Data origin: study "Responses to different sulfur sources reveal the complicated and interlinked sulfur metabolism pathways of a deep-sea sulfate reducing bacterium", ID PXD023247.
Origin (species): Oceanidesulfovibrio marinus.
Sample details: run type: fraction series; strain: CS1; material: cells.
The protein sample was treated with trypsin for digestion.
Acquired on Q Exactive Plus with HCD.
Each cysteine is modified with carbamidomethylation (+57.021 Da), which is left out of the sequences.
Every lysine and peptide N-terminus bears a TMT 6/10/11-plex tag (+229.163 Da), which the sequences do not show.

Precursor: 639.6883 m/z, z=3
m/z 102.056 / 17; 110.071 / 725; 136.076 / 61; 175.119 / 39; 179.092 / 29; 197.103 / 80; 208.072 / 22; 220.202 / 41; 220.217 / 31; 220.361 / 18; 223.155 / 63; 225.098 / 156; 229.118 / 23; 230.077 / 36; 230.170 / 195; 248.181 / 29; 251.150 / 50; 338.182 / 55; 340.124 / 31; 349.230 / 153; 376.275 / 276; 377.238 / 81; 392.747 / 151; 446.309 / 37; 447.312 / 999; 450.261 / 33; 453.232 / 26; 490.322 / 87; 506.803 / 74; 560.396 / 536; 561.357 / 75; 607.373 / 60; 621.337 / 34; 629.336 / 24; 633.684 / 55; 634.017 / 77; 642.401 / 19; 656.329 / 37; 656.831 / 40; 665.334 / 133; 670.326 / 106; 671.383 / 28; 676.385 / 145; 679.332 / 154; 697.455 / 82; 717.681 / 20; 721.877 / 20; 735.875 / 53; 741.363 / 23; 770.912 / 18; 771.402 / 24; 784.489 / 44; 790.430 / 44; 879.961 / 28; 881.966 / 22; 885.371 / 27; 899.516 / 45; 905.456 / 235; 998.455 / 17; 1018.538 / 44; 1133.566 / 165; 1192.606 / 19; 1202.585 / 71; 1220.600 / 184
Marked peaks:
376.275,y1 +K
447.312,y2 +A
560.396,y3 +I
697.455,y4 +H
349.230,y4(2+)
784.489,y5 +S
392.747,y5(2+)
899.516,y6 +D
450.261,y6(2+)
506.803,y7(2+) +L
621.337,y9(2+) +ND
770.912,y12(2+) +LAD
377.238,b1 +F
490.322,b2 +L
561.357,b3 +A
676.385,b4 +D
790.430,b5 +N
905.456,b6 +D
1018.538,b7 +L
1133.566,b8 +D
1220.600,b9 +S
679.332,b10(2+) +H
735.875,b11(2+) +I
1202.585,b9-H2O
670.326,b10-H2O(2+)
1192.606,a9
633.684,precursor-H2O(3+)
634.017,precursor-NH3(3+)
197.103,internal SH-CO
223.155,internal HI-CO
225.098,internal SH
229.118,internal DL
230.077,internal DN
251.150,internal HI
338.182,internal SHI
340.124,internal DSH
110.071,imm(H)
230.170,tag ion
Likeliest peptide: FLADNDLDSHIAK
Chance of being right: 99%
Modifications: only the fixed ones
Formula: C80[13C]8H139N19[15N]2O26
Calculated mass: 1916.0409 Da
Precursor error: +1.1 ppm
Share of listed intensity explained: 86%
Backbone bonds with an ion: 12 of 12